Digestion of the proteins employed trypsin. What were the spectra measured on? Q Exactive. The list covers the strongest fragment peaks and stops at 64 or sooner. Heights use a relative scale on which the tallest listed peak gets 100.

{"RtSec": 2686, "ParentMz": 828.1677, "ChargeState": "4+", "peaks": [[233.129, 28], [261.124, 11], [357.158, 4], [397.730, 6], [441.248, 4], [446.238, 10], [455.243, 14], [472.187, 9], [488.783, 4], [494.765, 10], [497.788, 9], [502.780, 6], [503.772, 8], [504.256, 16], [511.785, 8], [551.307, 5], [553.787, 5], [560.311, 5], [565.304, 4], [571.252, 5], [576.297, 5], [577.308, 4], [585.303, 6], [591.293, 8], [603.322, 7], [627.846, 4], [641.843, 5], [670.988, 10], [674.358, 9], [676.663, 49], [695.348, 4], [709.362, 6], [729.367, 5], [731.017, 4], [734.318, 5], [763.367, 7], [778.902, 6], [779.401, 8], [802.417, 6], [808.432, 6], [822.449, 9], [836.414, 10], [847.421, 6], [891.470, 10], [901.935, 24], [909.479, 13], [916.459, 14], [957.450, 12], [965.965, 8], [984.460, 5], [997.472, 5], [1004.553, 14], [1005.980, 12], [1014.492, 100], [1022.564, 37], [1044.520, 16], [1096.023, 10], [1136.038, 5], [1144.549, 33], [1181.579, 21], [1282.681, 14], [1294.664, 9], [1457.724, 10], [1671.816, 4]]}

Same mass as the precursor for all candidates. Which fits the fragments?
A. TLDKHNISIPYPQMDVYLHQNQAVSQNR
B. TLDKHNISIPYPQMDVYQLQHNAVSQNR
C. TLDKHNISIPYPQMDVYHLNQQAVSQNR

A (TLDKHNISIPYPQMDVYLHQNQAVSQNR). How many b and y ions match? 31 for A, 27 for B and 29 for C.

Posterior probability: 99%
Ions assigned: 233.129 internal-PY-CO, 261.124 internal-PY, 357.158 internal-PQM, 446.238 b_8-H2O++, 455.243 b_8++, 472.187 internal-PQMD, 502.780 b_9-H2O++, 504.256 y_4, 511.785 b_9++, 551.307 b_10-H2O++, 560.311 b_10++, 571.252 internal-PQMDV, 577.308 b_5-H2O, 591.293 y_10++, 603.322 y_5, 641.843 b_11++, 674.358 y_6, 676.663 y_17+++, 709.362 b_6, 729.367 y_12++, 731.017 y_18+++, 734.318 internal-PQMDVY, 763.367 y_19+++, 778.902 y_13++, 779.401 y_13++ isotope, 802.417 y_7, 822.449 b_7, 836.414 y_14++, 891.470 b_8-H2O, 901.935 y_15++, 909.479 b_8, 916.459 y_8, 957.450 y_16-NH3++, 965.965 y_16++, 1004.553 b_9-H2O, 1005.980 y_17-NH3++, 1014.492 y_17++, 1022.564 b_9, 1044.520 y_9, 1096.023 y_18++, 1136.038 y_19-NH3++, 1144.549 y_19++, 1181.579 y_10, 1282.681 b_11, 1294.664 y_11, 1457.724 y_12, 1671.816 y_14